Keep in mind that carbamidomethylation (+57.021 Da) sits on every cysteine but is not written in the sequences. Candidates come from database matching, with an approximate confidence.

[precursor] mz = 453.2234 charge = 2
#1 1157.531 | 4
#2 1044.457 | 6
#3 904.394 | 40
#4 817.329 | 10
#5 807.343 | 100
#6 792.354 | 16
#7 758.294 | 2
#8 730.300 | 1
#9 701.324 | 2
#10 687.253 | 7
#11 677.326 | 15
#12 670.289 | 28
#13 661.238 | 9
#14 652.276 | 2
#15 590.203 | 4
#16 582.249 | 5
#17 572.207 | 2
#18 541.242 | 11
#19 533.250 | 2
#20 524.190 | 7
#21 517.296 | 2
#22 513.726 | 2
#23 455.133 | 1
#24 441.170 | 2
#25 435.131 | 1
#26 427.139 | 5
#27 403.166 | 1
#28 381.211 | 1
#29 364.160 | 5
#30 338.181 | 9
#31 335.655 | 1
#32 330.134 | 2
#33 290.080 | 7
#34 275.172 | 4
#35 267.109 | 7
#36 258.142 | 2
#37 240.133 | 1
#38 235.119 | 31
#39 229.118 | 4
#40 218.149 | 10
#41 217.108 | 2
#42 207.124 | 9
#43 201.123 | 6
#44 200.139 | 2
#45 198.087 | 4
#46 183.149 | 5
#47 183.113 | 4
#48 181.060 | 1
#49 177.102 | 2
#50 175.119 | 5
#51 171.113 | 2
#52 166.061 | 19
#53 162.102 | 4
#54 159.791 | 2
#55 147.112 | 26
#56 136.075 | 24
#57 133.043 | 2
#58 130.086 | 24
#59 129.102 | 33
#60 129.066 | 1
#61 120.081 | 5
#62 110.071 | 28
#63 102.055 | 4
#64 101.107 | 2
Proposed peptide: LDCELQK (fair); IDCELQK (speculative); LDCLEQK (speculative)
Precursor neutral mass: 904.432 Da
Fragment assignments for the first candidate: 101.107 immonium K; 102.055 immonium E; 129.102 y1-H2O; 130.086 y1-NH3; 133.043 immonium C(cam); 147.112 y1; 201.123 a2; 229.118 b2; 258.142 y2-NH3; 275.172 y2; 517.296 y4; 677.326 y5; 792.354 y6

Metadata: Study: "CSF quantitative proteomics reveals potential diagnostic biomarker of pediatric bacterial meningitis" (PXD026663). Derived from Homo sapiens. Sample conditions: material: cerebrospinal fluid. Proteins were proteolysed with trypsin. Source instrument: Q Exactive. Note that fragments of known charge are reported as if singly charged.